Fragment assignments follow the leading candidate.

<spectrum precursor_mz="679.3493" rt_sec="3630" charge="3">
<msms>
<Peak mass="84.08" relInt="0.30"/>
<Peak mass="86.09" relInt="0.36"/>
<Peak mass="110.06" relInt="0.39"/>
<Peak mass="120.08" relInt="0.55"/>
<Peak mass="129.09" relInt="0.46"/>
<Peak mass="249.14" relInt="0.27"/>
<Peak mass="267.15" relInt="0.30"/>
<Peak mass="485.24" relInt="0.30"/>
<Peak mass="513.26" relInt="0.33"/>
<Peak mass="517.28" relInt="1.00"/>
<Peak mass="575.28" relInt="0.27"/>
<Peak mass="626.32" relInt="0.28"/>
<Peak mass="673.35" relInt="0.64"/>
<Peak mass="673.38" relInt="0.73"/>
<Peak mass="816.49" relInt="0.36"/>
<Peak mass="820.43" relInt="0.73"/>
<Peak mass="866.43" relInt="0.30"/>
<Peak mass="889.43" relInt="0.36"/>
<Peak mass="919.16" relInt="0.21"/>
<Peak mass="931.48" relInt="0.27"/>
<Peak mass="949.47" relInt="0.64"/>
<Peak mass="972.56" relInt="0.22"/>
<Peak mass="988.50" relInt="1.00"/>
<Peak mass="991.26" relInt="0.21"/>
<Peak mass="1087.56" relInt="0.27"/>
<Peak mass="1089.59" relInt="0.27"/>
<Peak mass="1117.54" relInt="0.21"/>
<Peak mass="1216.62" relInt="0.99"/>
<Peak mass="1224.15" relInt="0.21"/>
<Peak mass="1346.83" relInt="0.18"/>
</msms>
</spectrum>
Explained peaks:
L/I immonium: 86.09
a2: 267.15
y4: 517.28
y6: 673.35
y7: 820.43
b8: 889.43
y8-H2O: 931.48
y8: 949.47
b9: 988.50
b10: 1087.56
b11: 1216.62
Possible sequences:
- FFSAHGIEVVEFGVINDR, good
Mods: none
Elemental formula: C94H138N24O27
Matched intensity: 52%
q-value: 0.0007
Protein match: Succinyl-diaminopimelate desuccinylase (dapE, O25002)
Protein positions: 336-353
Order taken from the database: F1-E8, G13-V14, I15-R18

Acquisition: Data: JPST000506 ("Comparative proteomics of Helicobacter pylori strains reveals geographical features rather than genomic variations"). Sample details: organism: Helicobacter pylori. Protease for the digest: trypsin.